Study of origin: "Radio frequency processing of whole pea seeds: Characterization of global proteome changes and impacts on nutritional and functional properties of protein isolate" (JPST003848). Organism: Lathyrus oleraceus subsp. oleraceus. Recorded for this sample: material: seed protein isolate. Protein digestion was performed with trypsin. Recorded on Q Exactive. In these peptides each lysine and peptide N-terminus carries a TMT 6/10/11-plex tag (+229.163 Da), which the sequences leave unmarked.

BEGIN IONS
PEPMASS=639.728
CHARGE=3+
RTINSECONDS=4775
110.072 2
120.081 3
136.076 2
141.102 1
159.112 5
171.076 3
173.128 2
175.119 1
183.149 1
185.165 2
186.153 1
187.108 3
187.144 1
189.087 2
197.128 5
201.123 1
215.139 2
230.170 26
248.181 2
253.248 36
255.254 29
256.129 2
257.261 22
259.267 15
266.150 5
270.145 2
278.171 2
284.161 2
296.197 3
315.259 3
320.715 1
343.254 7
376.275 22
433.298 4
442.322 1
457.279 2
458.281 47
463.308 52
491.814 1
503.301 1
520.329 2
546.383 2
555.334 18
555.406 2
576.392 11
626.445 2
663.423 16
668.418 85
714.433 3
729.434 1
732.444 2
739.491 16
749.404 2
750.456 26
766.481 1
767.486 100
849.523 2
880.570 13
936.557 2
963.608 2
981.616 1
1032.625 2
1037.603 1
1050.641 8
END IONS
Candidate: LDPLVITSVSSLSK
Conf.: 99%
Explained intensity: 75%; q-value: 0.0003; Species: Pisum sativum; Neutral mass: 1916.162 Da
Marked peaks:
  159.112 internal SV-CO
  171.076 internal TS-H2O
  173.128 internal SL-CO
  187.108 internal SV
  187.144 internal IT-CO
  189.087 internal TS
  197.128 internal IT-H2O
  201.123 internal SL
  215.139 internal IT
  230.170 tag ion
  315.259 a1
  343.254 b1
  376.275 y1
  458.281 b2
  463.308 y2
  555.334 b3
  576.392 y3
  663.423 y4
  668.418 b4
  732.444 y5-H2O
  739.491 a5
  750.456 y5
  767.486 b5
  849.523 y6
  880.570 b6
  936.557 y7
  963.608 b7-H2O
  981.616 b7
  1037.603 y8
  1050.641 b8-H2O